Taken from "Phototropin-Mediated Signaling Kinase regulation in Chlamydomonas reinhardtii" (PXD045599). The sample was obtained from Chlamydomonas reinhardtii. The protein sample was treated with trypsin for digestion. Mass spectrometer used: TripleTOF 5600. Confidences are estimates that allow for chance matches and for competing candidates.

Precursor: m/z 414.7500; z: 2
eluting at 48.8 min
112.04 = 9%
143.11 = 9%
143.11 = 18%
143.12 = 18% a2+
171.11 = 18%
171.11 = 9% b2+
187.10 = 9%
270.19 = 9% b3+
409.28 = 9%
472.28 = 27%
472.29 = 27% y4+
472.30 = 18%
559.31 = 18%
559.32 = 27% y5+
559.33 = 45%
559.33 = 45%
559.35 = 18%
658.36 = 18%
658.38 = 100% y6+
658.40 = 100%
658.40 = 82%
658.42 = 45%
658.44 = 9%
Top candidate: AVVSPLSR
P(correct): 90%
Elemental formula: C36H65N11O11
Calculated monoisotopic mass: 827.4865 Da
Mass error: -1.3 ppm
Matched intensity: 28%
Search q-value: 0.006
Source protein: Phosphoglycerate mutase (CHLRE_06g293150v5, A0A2K3DQE1)
Protein positions: 177-184
Neutral mass: 827.485 Da
Stretches of unproven order: A1-V2, P5-R8